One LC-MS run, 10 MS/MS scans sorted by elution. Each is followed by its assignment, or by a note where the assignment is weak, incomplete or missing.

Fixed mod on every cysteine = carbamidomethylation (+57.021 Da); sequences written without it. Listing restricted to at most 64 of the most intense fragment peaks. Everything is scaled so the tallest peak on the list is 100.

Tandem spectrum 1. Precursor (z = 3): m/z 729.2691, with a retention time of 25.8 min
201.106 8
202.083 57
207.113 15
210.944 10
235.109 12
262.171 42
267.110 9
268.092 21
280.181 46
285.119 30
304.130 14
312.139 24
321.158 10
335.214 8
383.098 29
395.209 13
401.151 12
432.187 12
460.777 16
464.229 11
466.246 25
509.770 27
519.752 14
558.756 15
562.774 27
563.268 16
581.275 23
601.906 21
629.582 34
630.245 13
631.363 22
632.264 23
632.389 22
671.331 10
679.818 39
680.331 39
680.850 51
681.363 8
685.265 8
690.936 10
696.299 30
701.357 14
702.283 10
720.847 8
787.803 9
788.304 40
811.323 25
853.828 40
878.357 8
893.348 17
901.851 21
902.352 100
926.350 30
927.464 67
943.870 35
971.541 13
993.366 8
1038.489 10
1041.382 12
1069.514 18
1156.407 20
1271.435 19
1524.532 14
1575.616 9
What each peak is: 280.181 = y2, 395.209 = y3, 466.246 = y4, 581.275 = y5, 696.299 = y6, 811.323 = y7, 926.350 = y8, 1041.382 = y9, 1156.407 = y10, 1271.435 = y11, 702.283 = y12++, 1575.616 = y14, 788.304 = y14++, 853.828 = y15++, 902.352 = y16++, 601.906 = y16+++, 202.083 = b2, 383.098 = b3, 262.171 = y2-H2O, 563.268 = y5-H2O, 893.348 = y16-H2O++, 943.870 = y17-H3PO4++, 285.119 = b3-H3PO4, 685.265 = b7-H3PO4, 401.151 = PMGD internal
Possible peptides:
1. SNT(ph)PMGDK(+4)DDDDDDDADEK(+4) - secure, 98%

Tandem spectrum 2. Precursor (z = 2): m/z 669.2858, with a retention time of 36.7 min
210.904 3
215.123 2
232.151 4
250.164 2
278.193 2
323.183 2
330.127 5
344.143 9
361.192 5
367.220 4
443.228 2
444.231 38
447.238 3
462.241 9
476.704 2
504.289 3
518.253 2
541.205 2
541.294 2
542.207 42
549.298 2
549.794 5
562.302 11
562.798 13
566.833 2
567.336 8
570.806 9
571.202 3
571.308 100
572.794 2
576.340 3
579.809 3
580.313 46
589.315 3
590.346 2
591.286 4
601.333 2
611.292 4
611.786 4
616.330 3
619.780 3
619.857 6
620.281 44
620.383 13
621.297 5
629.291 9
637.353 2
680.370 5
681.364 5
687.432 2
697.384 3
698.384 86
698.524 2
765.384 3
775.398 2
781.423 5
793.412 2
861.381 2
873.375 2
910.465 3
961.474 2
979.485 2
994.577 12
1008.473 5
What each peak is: 367.220 = y2, 601.333 = y4, 698.384 = y5, 330.127 = b2, 681.364 = y5-NH3, 781.423 = y6-H3PO4, 861.381 = y6-H2O, 910.465 = y7-H3PO4, 232.151 = b2-H3PO4, 361.192 = b3-H3PO4, 542.207 = b4-H3PO4, 873.375 = b7-H3PO4, 518.253 = PPHW internal
Possible peptides:
1. R(+6)S(ph)ET(ph)PPHWR(+6) - secure, 99%

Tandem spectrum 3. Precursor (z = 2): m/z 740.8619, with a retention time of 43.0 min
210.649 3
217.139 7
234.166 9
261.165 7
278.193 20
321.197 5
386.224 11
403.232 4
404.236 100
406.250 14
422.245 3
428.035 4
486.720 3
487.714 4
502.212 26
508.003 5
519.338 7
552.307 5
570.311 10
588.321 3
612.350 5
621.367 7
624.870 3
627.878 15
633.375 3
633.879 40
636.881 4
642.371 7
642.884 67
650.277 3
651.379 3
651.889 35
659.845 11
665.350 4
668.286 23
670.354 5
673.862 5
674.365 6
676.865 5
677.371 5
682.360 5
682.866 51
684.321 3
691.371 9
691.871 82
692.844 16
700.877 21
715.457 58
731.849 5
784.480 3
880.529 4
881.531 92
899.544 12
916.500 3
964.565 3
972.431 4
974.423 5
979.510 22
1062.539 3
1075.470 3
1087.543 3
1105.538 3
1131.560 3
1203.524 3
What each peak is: 278.193 = y2, 406.250 = y3, 519.338 = y4, 715.457 = y6, 979.510 = y8, 234.166 = b2, 321.197 = b3, 502.212 = b4, 1075.470 = b9, 1203.524 = b10, 261.165 = y2-NH3, 784.480 = y7-H3PO4, 881.531 = y8-H3PO4, 1062.539 = y9-H3PO4, 217.139 = b2-NH3, 404.236 = b4-H3PO4, 668.286 = b6-H3PO4, 691.871 = precursor-H3PO4++, 731.849 = precursor-H2O++
Possible peptides:
1. AR(+6)ST(ph)PS(ph)PVLQPR(+6) - secure, 98%

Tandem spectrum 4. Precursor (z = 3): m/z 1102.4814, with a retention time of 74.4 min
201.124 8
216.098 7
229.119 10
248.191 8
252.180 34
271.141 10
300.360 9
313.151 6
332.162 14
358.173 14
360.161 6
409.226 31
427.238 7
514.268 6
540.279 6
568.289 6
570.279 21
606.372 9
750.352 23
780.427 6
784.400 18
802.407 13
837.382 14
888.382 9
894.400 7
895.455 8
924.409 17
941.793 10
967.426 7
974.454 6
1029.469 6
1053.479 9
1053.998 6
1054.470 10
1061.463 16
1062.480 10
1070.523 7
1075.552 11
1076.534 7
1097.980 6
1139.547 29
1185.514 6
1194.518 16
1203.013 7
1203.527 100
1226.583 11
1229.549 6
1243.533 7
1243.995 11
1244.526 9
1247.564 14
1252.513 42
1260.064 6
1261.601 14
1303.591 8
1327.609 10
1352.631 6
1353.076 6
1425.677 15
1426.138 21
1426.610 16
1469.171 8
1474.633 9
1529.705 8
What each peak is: 409.226 = y5, 750.352 = y8, 837.382 = y9, 924.409 = y10, 1061.463 = y11, 1247.564 = y13, 1252.513 = y25++, 1474.633 = y29++, 271.141 = b3, 358.173 = b4, 802.407 = b8, 1229.549 = y13-H2O, 967.426 = y20-H3PO4++, 1054.470 = y22-H3PO4++, 1097.980 = y23-H3PO4++, 1203.527 = y25-H3PO4++, 1243.995 = y25-NH3++, 1260.064 = y26-H3PO4++, 1303.591 = y27-H3PO4++, 1469.171 = y30-H3PO4++, 784.400 = b8-H2O, 201.124 = SI internal, 216.098 = QS internal, 313.151 = QSP internal, 332.162 = SPF internal
Possible peptides:
1. AAQSPFSIPNSSSGPYGS(ph)QDSVHSSPEDGGGGR(+6) - uncertain, 55%
2. AAQSPFSIPNSSSGPYGSQDS(ph)VHSSPEDGGGGR(+6) - outside chance, 15%
3. AAQSPFSIPNSS(ph)SGPYGSQDSVHSSPEDGGGGR(+6) - outside chance, 5%
4. AAQSPFSIPNSSS(ph)GPYGSQDSVHSSPEDGGGGR(+6) - outside chance, 5%

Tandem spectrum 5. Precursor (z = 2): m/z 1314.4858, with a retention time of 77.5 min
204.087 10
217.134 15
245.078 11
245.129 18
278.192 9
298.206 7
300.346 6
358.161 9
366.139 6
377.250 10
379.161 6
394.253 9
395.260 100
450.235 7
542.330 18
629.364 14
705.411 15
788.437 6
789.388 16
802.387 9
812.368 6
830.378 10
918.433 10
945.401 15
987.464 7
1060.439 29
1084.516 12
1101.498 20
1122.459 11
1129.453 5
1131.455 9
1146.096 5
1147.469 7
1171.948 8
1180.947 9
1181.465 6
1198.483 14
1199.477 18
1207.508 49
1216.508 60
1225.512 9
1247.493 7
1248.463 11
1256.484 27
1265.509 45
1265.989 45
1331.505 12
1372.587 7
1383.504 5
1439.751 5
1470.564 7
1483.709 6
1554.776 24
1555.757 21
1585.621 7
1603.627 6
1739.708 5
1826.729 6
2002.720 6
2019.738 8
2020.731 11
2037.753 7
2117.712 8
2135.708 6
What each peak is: 298.206 = y2, 395.260 = y3, 542.330 = y4, 629.364 = y5, 789.388 = y6, 918.433 = y7, 1199.477 = y9, 830.378 = b8, 945.401 = b9, 1060.439 = b10, 1147.469 = b11, 377.250 = y3-H2O, 987.464 = y8-H3PO4, 1101.498 = y9-H3PO4, 1181.465 = y9-H2O, 1383.504 = y11-H3PO4, 1470.564 = y12-H3PO4, 812.368 = b8-H2O, 1129.453 = b11-H2O, 1216.508 = b12-H3PO4, 1331.505 = b13-H3PO4, 2135.708 = b19-H3PO4, 802.387 = a8, 1265.509 = precursor-H3PO4++, 217.134 = FP-CO internal, 245.129 = FP internal, 379.161 = YQS internal
Possible peptides:
1. AVSGYQSHDDSS(ph)DNS(ph)ECSFPFK(+4) - probable, 90%
2. AVSGYQSHDDS(ph)SDNS(ph)ECSFPFK(+4) - outside chance, 10%

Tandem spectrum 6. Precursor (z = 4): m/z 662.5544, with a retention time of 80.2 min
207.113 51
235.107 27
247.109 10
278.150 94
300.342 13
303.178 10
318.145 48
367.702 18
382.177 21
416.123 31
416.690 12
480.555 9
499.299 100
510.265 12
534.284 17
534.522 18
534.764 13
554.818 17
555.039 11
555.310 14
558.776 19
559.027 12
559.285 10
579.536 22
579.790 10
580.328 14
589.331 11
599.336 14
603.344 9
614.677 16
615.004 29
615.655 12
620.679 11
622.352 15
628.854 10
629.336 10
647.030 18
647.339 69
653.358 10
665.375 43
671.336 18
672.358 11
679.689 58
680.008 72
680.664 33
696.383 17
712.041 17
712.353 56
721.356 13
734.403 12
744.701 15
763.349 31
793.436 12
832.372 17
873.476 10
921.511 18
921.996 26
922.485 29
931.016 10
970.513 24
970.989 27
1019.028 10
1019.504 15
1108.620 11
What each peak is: 303.178 = y2, 499.299 = y4, 763.349 = y6, 382.177 = y6++, 480.555 = y12+++, 1019.504 = y18++, 712.353 = y19+++, 744.701 = y20+++, 558.776 = y20++++, 235.107 = b2, 416.123 = b3, 665.375 = y6-H3PO4, 832.372 = y7-H3PO4, 416.690 = y7-H3PO4++, 671.336 = y12-H3PO4++, 970.513 = y18-H3PO4++, 1019.028 = y19-H3PO4++, 318.145 = b3-H3PO4, 207.113 = a2, 559.027 = y20++++ M+1
Possible peptides:
1. AYT(ph)PPPPLGPHPNLGKS(ph)PS(ph)PVQR - probable, 90%

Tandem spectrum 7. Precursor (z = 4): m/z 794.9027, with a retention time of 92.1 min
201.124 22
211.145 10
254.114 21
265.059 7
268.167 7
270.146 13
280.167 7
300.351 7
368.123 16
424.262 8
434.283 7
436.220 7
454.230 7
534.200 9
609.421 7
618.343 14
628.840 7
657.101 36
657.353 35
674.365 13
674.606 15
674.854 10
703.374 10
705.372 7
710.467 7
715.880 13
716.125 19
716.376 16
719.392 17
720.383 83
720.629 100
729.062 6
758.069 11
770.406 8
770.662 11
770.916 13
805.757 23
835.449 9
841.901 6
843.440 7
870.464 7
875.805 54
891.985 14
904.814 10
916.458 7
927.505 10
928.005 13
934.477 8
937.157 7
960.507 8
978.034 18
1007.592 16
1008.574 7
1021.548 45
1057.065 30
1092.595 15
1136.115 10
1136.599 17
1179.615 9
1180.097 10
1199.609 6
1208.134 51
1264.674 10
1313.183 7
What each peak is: 268.167 = y2, 424.262 = y4, 618.343 = y6, 719.392 = y7, 934.477 = y9, 770.916 = y14++, 835.449 = y15++, 891.985 = y16++, 927.505 = y17++, 978.034 = y18++, 1021.548 = y19++, 1057.065 = y20++, 1092.595 = y21++, 1136.115 = y22++, 1179.615 = y23++, 1208.134 = y24++, 805.757 = y24+++, 1264.674 = y25++, 843.440 = y25+++, 1313.183 = y26++, 875.805 = y26+++, 904.814 = y27+++, 937.157 = y28+++, 201.124 = b2, 368.123 = b3, 916.458 = y9-H2O, 1199.609 = y24-NH3++, 270.146 = b3-H3PO4, 454.230 = b5-H3PO4, 534.200 = b5-H2O, 770.406 = precursor-H3PO4++++, 211.145 = PL internal, 265.059 = S(ph)P internal, 770.662 = precursor-H3PO4++++ M+1, 928.005 = y17++ M+1
Possible peptides:
1. SLS(ph)PSPLGSSAASTALER(+6)PSFLSQTGHGVSR(+6) - probable, 95%

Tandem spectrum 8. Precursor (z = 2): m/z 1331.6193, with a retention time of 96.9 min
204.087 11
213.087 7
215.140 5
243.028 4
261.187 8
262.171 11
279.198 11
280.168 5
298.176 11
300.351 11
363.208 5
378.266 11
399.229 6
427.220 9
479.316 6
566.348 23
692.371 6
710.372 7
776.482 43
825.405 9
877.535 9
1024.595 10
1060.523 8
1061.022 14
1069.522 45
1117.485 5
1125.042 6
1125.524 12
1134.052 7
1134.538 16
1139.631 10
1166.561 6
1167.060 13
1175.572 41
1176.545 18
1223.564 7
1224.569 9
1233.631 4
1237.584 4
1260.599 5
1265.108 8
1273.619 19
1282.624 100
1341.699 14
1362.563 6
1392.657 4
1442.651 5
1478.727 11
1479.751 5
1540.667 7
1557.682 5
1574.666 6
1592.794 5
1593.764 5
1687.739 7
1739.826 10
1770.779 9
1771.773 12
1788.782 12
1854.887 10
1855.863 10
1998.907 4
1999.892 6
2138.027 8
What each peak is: 279.198 = y2, 378.266 = y3, 479.316 = y4, 566.348 = y5, 776.482 = y7, 877.535 = y8, 1024.595 = y9, 1139.631 = y10, 1341.699 = y12, 1478.727 = y13, 1592.794 = y14, 1854.887 = y16, 2138.027 = y19, 1069.522 = y19++, 1134.052 = y20++, 1224.569 = y21++, 215.140 = b2, 261.187 = y2-H2O, 262.171 = y2-NH3, 1060.523 = y19-H2O++, 1061.022 = y19-NH3++, 1125.042 = y20-H2O++, 1125.524 = y20-NH3++, 1175.572 = y21-H3PO4++, 298.176 = b3-H3PO4, 427.220 = b4-H3PO4, 710.372 = b7-H3PO4, 825.405 = b8-H3PO4, 1223.564 = b11-H3PO4, 1540.667 = b14-H3PO4, 1687.739 = b15-H3PO4, 1788.782 = b16-H3PO4, 1998.907 = b18-H3PO4, 1282.624 = precursor-H3PO4++
Possible peptides:
1. TLT(ph)EPSVDFNHSDDFTPISTVQK(+4) - probable, 90%
2. TLTEPS(ph)VDFNHSDDFTPISTVQK(+4) - outside chance, 5%

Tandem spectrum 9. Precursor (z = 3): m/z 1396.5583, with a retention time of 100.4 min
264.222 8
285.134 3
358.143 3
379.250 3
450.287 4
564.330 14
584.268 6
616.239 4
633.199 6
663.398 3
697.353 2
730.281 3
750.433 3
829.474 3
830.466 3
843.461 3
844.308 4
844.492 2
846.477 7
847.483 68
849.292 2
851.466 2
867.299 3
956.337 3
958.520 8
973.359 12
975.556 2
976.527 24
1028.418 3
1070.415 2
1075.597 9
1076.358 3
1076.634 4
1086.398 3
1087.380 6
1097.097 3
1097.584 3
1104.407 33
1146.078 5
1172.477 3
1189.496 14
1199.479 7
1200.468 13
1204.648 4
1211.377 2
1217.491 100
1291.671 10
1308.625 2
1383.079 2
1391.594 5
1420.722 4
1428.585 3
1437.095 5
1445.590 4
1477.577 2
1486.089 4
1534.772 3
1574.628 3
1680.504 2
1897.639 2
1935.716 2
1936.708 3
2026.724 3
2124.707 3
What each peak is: 264.222 = y2, 379.250 = y3, 450.287 = y4, 564.330 = y5, 663.398 = y6, 750.433 = y7, 847.483 = y8, 976.527 = y9, 1075.597 = y10, 1204.648 = y11, 1291.671 = y12, 1420.722 = y13, 1486.089 = y25++, 285.134 = b2, 616.239 = b5, 730.281 = b6, 973.359 = b8, 1104.407 = b9, 1217.491 = b10, 1445.590 = b12, 1574.628 = b13, 1936.708 = b16, 829.474 = y8-H2O, 830.466 = y8-NH3, 958.520 = y9-H2O, 1437.095 = y25-H3PO4++, 1477.577 = y25-NH3++, 956.337 = b8-NH3, 1086.398 = b9-H2O, 1087.380 = b9-NH3, 1199.479 = b10-H2O, 1200.468 = b10-NH3, 1189.496 = a10, 358.143 = PME internal, 584.268 = PSVNAD internal, 633.199 = PMECD internal
Possible peptides:
1. HFSEDNNEMIPMECDSFCS(ph)DQNESEVEPSVNADLK(+4) - favoured, 80%
2. HFSEDNNEMIPMECDS(ph)FCSDQNESEVEPSVNADLK(+4) - outside chance, 20%

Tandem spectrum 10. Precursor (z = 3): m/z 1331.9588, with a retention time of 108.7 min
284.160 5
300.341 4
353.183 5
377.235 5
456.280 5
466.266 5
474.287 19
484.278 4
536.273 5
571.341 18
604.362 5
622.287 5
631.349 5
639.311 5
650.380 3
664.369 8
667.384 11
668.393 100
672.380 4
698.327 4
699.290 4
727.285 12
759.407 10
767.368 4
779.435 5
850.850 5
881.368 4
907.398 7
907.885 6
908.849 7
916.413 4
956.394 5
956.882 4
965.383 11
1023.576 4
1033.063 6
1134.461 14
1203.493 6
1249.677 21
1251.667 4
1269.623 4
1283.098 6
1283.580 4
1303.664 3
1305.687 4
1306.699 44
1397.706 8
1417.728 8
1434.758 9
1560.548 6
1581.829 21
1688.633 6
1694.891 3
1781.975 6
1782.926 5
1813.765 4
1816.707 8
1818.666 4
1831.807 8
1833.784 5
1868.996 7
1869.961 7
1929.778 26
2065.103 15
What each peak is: 377.235 = y3, 474.287 = y4, 571.341 = y5, 668.393 = y6, 1023.576 = y9, 1249.677 = y11, 1306.699 = y12, 1434.758 = y13, 1581.829 = y14, 1694.891 = y15, 1868.996 = y17, 2065.103 = y19, 1033.063 = y19++, 727.285 = b6, 881.368 = b8, 1560.548 = b14, 1688.633 = b15, 1816.707 = b16, 908.849 = b16++, 1929.778 = b17, 965.383 = b17++, 456.280 = y4-H2O, 650.380 = y6-H2O, 779.435 = y7-NH3, 1417.728 = y13-NH3, 1134.461 = b11-H3PO4, 1831.807 = b17-H3PO4, 916.413 = b17-H3PO4++, 956.394 = b17-H2O++, 956.882 = b17-NH3++, 699.290 = a6, 284.160 = PVS internal, 484.278 = PVSSL internal, 631.349 = PVSSLF internal, 698.327 = PCAQQL internal
Possible peptides:
1. TECQAHPGPSS(ph)PCAQQLPVSSLFQGPENLQPPPPEK(+4) - favoured, 75%
2. TECQAHPGPS(ph)SPCAQQLPVSSLFQGPENLQPPPPEK(+4) - outside chance, 20%

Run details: The sample derives from Homo sapiens. The sample: strain: Jurkat (CD22BBz CAR clone) co-incubated with NALM6; material: cells; time: 15 min co-incubation; extract: phosphopeptides (TiO2 and Fe-NTA enrichment); fraction: high pH fraction 11. Proteins were digested with trypsin. Precursors were fragmented using HCD; instrument: Q Exactive HF-X.